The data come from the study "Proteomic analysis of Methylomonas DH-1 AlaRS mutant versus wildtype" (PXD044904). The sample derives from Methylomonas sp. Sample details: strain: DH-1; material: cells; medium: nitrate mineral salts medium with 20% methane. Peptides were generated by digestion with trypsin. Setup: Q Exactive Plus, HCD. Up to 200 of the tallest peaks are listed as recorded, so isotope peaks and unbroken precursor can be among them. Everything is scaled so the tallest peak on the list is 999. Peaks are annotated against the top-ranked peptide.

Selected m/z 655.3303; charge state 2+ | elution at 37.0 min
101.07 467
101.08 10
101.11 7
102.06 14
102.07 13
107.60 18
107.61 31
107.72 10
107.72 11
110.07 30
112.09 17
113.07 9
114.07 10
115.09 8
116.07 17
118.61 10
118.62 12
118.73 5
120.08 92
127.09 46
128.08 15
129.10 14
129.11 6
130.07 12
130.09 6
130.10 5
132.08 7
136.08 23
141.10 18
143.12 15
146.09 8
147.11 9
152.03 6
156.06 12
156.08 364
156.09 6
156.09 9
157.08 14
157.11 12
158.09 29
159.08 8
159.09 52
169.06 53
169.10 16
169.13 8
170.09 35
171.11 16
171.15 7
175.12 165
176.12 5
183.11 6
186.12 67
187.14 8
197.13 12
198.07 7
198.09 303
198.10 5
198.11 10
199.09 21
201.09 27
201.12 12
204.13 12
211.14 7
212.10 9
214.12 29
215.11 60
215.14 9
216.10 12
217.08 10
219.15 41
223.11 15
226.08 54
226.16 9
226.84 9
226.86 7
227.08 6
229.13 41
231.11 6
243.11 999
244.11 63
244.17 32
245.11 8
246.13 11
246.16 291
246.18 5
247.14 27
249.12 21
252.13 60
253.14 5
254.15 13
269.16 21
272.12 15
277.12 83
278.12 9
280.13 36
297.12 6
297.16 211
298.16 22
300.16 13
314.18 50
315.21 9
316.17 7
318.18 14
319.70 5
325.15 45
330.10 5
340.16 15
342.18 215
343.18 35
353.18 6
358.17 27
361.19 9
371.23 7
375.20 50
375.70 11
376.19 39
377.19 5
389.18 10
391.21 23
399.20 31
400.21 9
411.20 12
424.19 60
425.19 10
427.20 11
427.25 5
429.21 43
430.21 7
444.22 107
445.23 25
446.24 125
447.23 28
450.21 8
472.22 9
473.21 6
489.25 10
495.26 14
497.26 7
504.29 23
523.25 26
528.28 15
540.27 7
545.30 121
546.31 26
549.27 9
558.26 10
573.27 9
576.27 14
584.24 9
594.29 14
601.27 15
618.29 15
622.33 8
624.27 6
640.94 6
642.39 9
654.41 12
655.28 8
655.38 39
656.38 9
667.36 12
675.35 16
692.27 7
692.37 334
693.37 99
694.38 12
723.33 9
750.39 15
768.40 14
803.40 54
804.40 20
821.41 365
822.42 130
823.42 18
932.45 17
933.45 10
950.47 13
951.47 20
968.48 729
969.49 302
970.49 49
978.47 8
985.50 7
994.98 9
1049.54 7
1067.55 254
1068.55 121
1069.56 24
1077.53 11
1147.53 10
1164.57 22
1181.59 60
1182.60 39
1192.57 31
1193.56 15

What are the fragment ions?
101.07: a1, 102.06: imm. E, 112.09: imm. R-NH3, 120.08: imm. F, 129.11: imm. R, 143.12: int VA-CO, 157.11: y1-H2O, 158.09: y1-NH3, 171.11: int VA, 175.12: y1, 176.12: y1 13C, 186.12: int NV-CO, 201.09: int AE, 214.12: int NV, 215.11: a2, 219.15: int VF-CO, 226.08: b2-NH3, 229.13: y2-NH3, 243.11: b2, 244.11: b2 13C, 246.16: y2, 247.14: int VF, 249.12: int FE-CO, 272.12: int AEA, 277.12: int FE, 278.12: int FE 13C, 300.16: int VAE, 314.18: a3, 318.18: int FVA, 325.15: b3-NH3, 342.18: b3, 343.18: b3 13C, 358.17: y3-NH3, 361.19: int NVF, 375.20: y3, 376.19: int VFE, 377.19: int VFE 13C, 424.19: int FEF, 425.19: int FEF 13C, 429.21: y4-NH3, 430.21: y4-NH3 13C, 446.24: y4, 472.22: b4-NH3, 489.25: b4, 523.25: int VFEF, 528.28: y5-NH3, 545.30: y5, 546.31: y5 13C, 601.27: b5-NH3, 618.29: b5, 675.35: y6-NH3, 692.37: y6, 693.37: y6 13C, 694.38: y6 13C2, 803.40: y7-H2O, 804.40: y7-H2O 13C, 821.41: y7, 822.42: y7 13C, 823.42: y7 13C2, 950.47: y8-H2O, 968.48: y8, 969.49: y8 13C, 970.49: y8 13C2, 1049.54: y9-H2O, 1067.55: y9, 1068.55: y9 13C, 1069.56: y9 13C2, 1164.57: y10-NH3, 1181.59: y10, 1182.60: y10 13C

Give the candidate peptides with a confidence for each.
(cam)-ANVFEFVAEAR
Confidence: 85%
Also possible: none close

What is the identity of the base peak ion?
The m/z 243.11 peak is b2, meaning the first 2 residues (AN), charge 1+.

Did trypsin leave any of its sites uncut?
There are none.

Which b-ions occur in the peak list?
b2, b3, b4 and b5.

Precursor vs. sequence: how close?
The calculated value is m/z 655.3304, and the resulting error is -0.2 ppm.